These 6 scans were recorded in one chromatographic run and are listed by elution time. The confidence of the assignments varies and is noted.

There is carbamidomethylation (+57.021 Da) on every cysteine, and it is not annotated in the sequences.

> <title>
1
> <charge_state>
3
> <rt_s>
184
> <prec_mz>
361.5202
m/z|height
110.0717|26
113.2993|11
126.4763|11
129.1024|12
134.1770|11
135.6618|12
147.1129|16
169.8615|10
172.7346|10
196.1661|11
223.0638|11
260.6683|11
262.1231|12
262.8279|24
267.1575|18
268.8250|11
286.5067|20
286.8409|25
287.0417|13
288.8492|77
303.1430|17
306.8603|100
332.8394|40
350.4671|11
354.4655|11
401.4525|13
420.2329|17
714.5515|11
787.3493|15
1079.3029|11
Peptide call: unknown
Measured neutral mass: 1081.539 Da

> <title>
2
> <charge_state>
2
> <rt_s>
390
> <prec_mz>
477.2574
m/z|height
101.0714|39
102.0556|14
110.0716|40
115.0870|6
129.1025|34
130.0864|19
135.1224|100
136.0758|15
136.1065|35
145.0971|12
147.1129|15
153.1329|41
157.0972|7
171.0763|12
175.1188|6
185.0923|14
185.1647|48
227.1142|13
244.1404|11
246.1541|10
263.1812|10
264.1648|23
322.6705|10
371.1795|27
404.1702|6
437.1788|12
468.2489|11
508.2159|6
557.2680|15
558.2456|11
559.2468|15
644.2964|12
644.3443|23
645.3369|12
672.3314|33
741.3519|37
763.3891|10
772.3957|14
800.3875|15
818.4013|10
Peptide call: VLPSHDASK
Assignment confidence: 80%
Measured neutral mass: 952.500 Da
Peak labels: 110.0716 -> H immonium, 129.1025 -> y1-H2O, 130.0864 -> y1-NH3, 147.1129 -> y1, 185.1647 -> a2, 371.1795 -> y7++, 437.1788 -> int. PSHD, 468.2489 -> precursor-H2O++, 508.2159 -> int. PSHDA, 557.2680 -> y5, 644.2964 -> y6, 741.3519 -> y7

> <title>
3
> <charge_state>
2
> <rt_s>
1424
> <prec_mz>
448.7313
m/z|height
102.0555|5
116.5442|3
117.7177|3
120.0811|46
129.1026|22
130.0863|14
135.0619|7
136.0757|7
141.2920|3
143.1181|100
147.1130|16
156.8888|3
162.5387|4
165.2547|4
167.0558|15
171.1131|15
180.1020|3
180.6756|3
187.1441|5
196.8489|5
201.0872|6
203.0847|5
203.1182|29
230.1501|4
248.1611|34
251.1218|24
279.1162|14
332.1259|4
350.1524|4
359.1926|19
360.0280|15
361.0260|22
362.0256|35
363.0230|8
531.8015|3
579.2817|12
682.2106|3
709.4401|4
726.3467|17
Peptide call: AVFMAETK
Assignment confidence: 65%
Measured neutral mass: 895.448 Da
Peak labels: 102.0555 -> E immonium, 120.0811 -> F immonium, 129.1026 -> y1-H2O, 130.0863 -> y1-NH3, 143.1181 -> a2, 147.1130 -> y1, 171.1131 -> b2, 201.0872 -> int. AE, 203.0847 -> int. MA, 230.1501 -> y2-H2O, 248.1611 -> y2, 251.1218 -> int. FM-CO, 279.1162 -> int. FM, 332.1259 -> int. MAE, 350.1524 -> int. FMA, 359.1926 -> y3-H2O, 579.2817 -> y5, 726.3467 -> y6

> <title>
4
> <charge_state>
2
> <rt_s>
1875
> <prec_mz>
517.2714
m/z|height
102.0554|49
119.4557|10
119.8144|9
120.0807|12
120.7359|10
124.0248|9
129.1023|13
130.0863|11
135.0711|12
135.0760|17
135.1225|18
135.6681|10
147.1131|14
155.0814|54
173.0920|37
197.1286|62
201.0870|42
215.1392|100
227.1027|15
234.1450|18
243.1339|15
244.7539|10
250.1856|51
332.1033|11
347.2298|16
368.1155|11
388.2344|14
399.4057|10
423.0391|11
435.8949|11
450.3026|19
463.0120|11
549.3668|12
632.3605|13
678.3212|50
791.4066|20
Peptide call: ELLGNCLSK
Assignment confidence: 85%
Molecular formula: C43H76N12O15S
Bonds covered: 5 of 8
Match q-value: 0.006
Measured neutral mass: 1032.528 Da
Peak labels: 102.0554 -> a1, 129.1023 -> y1-H2O, 130.0863 -> y1-NH3, 147.1131 -> y1, 215.1392 -> a2, 234.1450 -> y2, 243.1339 -> b2, 332.1033 -> int. GNC, 347.2298 -> y3, 678.3212 -> y6, 791.4066 -> y7

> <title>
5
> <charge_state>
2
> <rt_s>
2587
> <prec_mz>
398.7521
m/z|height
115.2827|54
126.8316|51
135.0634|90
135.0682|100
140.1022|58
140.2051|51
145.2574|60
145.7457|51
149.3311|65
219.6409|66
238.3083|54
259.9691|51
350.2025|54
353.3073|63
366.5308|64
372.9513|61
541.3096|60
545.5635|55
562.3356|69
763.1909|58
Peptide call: unknown
Measured neutral mass: 795.490 Da

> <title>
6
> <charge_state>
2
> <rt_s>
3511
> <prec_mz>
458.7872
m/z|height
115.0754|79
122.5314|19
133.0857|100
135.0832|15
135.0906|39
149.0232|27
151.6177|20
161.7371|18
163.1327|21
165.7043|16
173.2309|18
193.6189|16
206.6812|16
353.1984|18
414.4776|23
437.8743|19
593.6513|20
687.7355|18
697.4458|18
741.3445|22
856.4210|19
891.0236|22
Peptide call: no peptide assigned
Measured neutral mass: 915.560 Da

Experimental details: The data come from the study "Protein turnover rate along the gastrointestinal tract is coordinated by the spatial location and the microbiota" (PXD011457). Origin (species): Mus musculus. The sample: treatment: germ-free. The digesting enzyme was trypsin. Note that fragmentation was by HCD.